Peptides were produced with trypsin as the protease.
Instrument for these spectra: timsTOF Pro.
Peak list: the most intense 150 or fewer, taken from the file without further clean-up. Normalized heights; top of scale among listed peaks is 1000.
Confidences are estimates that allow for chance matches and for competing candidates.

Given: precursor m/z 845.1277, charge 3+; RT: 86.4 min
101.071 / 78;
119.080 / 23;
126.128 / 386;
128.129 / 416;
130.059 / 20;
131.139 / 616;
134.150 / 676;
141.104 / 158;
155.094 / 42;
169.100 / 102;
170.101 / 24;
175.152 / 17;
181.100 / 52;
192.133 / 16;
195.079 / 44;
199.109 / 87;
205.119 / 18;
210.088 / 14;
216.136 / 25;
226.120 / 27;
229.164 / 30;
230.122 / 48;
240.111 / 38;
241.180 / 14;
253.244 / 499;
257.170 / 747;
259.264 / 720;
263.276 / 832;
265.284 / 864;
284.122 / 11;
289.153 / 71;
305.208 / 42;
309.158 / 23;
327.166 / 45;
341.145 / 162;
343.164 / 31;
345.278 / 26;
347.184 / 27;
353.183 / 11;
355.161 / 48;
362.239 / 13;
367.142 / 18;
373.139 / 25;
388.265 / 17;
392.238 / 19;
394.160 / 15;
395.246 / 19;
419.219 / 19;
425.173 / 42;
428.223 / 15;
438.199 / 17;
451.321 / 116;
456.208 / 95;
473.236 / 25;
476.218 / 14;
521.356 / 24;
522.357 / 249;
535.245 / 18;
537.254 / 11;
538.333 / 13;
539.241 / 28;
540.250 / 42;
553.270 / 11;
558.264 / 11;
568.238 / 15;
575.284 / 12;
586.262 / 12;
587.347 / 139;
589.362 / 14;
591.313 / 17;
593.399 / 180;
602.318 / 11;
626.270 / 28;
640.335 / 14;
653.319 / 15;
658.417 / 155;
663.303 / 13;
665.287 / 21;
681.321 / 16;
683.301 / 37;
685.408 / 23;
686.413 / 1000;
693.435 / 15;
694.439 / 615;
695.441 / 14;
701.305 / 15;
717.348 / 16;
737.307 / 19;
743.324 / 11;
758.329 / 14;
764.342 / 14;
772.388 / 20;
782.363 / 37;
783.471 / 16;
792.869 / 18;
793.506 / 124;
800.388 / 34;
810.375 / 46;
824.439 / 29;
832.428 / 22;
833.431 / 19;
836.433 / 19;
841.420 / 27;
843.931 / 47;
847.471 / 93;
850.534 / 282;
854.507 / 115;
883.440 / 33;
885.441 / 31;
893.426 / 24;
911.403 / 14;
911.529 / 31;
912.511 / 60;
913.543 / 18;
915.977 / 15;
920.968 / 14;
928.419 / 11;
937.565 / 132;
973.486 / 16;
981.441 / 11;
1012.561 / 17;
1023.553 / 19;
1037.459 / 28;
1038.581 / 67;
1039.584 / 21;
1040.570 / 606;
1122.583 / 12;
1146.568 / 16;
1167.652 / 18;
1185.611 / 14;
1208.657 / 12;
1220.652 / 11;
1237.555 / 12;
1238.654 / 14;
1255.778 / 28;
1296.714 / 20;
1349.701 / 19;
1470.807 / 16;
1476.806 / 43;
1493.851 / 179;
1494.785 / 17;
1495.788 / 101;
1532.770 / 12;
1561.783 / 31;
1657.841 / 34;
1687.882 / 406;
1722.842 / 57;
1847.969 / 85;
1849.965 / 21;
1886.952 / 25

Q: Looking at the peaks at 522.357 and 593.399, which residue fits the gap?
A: Observed 71.042, residue mass 71.037, matched to alanine (A).

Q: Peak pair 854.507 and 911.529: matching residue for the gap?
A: gap=57.022; residue=glycine (G); residue mass=57.021

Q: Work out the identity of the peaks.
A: 451.321 y1, 522.357 y2, 593.399 y3, 694.439 y4, 793.506 y5, 850.534 y6, 937.565 y7, 1167.652 y9, 1847.969 y16, 362.239 b1, 587.347 b3, 686.413 b4, 783.471 b5, 854.507 b6, 911.529 b7, 1040.570 b8, 915.977 y16-NH3++, 1023.553 b8-NH3, 1220.652 b10-H2O, 1349.701 b11-NH3, 658.417 a4, 226.120 int PAG, 284.122 int GEP, 309.158 int PTQ-H2O, 327.166 int PTQ, 355.161 int PAGE, 456.208 int EPTQ, 101.071 Imm-Q, 126.128 tag reporter, 128.129 tag reporter, 131.139 tag reporter, 134.150 tag reporter, 695.441 y4 iso1

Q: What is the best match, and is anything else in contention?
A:
1. [TMTpro]-GPQVPAGEPTQETSGVTAAK[TMTpro]: 0.99

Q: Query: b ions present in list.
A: b1, b3, b4, b5, b6, b7 and b8.

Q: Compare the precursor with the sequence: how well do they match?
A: The theoretical value, m/z 845.1300, yields a relative error of -2.7 ppm.

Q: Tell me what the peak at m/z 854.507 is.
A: Assignment for m/z 854.507: b6, i.e. the first 6 residues (GPQVPA), charge 1+.